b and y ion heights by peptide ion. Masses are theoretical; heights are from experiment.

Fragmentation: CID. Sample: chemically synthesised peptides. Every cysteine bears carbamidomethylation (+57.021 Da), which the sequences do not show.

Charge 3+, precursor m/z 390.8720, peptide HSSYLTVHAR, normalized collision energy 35
175.119 57 y1
192.111 36 y3++
225.098 31 b2
238.100 1 b4++
241.645 20 y4++
246.156 25 y2
292.169 29 y5++
294.642 17 b5++
312.130 13 b3
345.166 30 b6++
348.711 20 y6++
383.215 100 y3
430.243 4 y7++
473.759 54 y8++
475.194 25 b4
482.283 64 y4
517.275 28 y9++
583.331 39 y5
588.278 39 b5
689.325 18 b6
696.415 1 y6
788.394 6 b7

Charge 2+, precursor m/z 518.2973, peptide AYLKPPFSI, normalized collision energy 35
219.134 7 y2
235.108 43 b2
287.173 1 b5++
335.700 1 b6++
344.705 1 y6++
348.192 27 b3
366.202 1 y3
401.247 5 y7++
409.234 1 b7++
452.750 11 b8++
463.255 1 y4
476.287 11 b4
482.779 6 y8++
560.308 38 y5
573.340 1 b5
670.392 3 b6
688.403 51 y6
801.487 100 y7
817.461 15 b7
904.493 12 b8
964.550 1 y8

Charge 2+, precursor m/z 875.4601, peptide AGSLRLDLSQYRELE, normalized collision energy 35
261.145 1 y2
329.182 1 b4
357.201 1 b7++
390.187 1 y3
457.259 1 b9++
485.283 7 b5
519.267 1 y8++
521.288 2 b10++
546.288 4 y4
598.367 4 b6
602.820 2 b11++
633.322 1 y10++
680.870 20 b12++
709.352 9 y5
711.373 5 y11++
713.394 95 b7
745.392 41 b13++
767.915 4 y12++
801.934 31 b14++
811.431 47 y13++
826.478 14 b8
837.410 5 y6
913.510 5 b9
924.442 15 y7
1037.526 100 y8
1041.569 12 b10
1152.553 14 y9
1204.632 7 b11
1265.637 13 y10
1360.733 1 b12
1421.738 1 y11
1489.776 1 b13

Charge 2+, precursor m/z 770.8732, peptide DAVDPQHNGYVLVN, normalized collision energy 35
232.129 1 y2
286.140 1 b3
345.213 3 y3
382.172 1 b7++
401.167 1 b4
439.194 1 b8++
444.282 1 y4
458.238 1 y8++
498.219 1 b5
522.267 1 y9++
549.236 2 b10++
570.793 1 y10++
598.770 28 b11++
607.345 1 y5
626.278 1 b6
628.307 2 y11++
655.312 85 b12++
664.366 1 y6
677.841 1 y12++
704.846 100 b13++
713.360 3 y13++
763.337 1 b7
778.409 1 y7
877.380 1 b8
915.468 1 y8
934.401 1 b9
1043.527 1 y9
1097.465 5 b10
1140.580 2 y10
1196.533 17 b11
1255.607 1 y11
1309.617 12 b12
1354.675 1 y12
1408.686 1 b13
1425.712 1 y13

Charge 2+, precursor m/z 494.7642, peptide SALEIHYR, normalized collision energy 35
159.076 5 b2
175.119 3 y1
272.160 10 b3
294.666 3 y4++
338.182 28 y2
359.188 3 y5++
401.203 22 b4
407.708 1 b7++
415.730 100 y6++
451.248 13 y7++
475.241 48 y3
514.287 4 b5
588.325 50 y4
651.346 17 b6
717.368 51 y5
814.409 6 b7
830.452 21 y6
901.489 1 y7

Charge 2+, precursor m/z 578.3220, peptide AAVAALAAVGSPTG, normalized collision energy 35
177.087 1 y2
242.150 3 b3
274.140 18 y3
313.187 2 b4
361.172 8 y4
384.224 7 b5
418.193 37 y5
497.308 37 b6
517.262 98 y6
568.345 40 b7
588.299 19 y7
639.382 100 b8
659.336 34 y8
738.451 65 b9
772.420 11 y9
795.472 19 b10
843.457 6 y10
882.504 17 b11
914.494 6 y11
979.557 1 b12
1013.563 1 y12
1080.605 1 b13

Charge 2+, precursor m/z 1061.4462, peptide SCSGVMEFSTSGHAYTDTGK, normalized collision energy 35
305.182 8 y3
335.102 1 b3
392.123 2 b4
420.209 8 y4
491.192 7 b5
521.257 25 y5
569.262 1 y11++
612.778 2 y12++
622.232 7 b6
684.271 45 b13++
684.320 45 y6
750.834 2 y14++
751.275 10 b7
755.357 49 y7
801.322 1 b15++
816.354 24 y15++
851.845 2 b16++
865.888 6 y16++
892.416 23 y8
894.399 22 y17++
898.343 16 b8
909.359 4 b17++
937.915 58 y18++
949.437 55 y9
959.883 2 b18++
985.375 6 b9
988.393 5 b19++
1036.469 50 y10
1086.423 3 b10
1137.517 51 y11
1173.455 7 b11
1224.549 100 y12
1230.477 4 b12
1367.536 31 b13
1371.618 91 y13
1438.573 41 b14
1500.660 44 y14
1601.636 33 b15
1631.701 56 y15
1702.684 12 b16
1730.769 2 y16
1787.791 3 y17
1817.711 45 b17
1874.823 6 y18
1918.758 6 b18
1975.780 1 b19